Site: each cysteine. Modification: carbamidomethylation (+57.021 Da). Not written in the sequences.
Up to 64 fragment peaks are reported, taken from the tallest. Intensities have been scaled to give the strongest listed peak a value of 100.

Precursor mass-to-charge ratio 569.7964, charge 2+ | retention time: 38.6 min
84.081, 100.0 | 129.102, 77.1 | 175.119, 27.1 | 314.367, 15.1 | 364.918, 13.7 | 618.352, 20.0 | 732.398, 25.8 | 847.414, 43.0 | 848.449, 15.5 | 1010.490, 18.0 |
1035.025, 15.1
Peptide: KYDNGTTALR, probability 0.99
Calculated monoisotopic mass: 1137.5778 Da
Precursor error: +0.4 ppm
Cleavages seen: 5 of 9
Precursor neutral mass: 1137.578 Da
Residues whose order the peaks leave open: G5-L9
Fragment ions:
84.081, 100.0 imm. K-17 | 129.102, 77.1 ? | 175.119, 27.1 y1 | 314.367, 15.1 ? | 364.918, 13.7 ? | 618.352, 20.0 y6 | 732.398, 25.8 y7 | 847.414, 43.0 y8 | 848.449, 15.5 ? | 1010.490, 18.0 y9 |
1035.025, 15.1 ?

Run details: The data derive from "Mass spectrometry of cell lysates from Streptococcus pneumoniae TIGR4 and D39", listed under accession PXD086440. The study's record names Streptococcus pneumoniae TIGR4 and Streptococcus pneumoniae D39. The digestion used trypsin. The mass spectrometer used for acquisition was Q Exactive HF.